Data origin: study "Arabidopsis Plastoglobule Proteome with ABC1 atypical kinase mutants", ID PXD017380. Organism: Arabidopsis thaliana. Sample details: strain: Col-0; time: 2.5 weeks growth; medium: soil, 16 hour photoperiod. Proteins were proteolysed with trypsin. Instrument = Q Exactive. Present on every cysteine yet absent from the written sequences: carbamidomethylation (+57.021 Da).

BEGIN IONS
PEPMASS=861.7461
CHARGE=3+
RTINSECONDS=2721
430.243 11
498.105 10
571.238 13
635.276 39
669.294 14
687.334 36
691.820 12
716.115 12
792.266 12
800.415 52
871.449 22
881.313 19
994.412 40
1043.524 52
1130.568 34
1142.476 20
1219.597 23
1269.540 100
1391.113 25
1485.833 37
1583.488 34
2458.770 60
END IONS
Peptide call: YSGISYADLFQLASATAIEEAGGPK, carrying an aluminium ion in place of three protons (+23.958 Da) at an undetermined site, tentative
Neutral mass: 2582.216 Da
What each peak is: y7 at 687.33 | y8 at 800.42 | y9 at 871.45 | b8 at 881.31 | b9 at 994.41 | y11 at 1043.52 | y12 at 1130.57 | b11 at 1269.54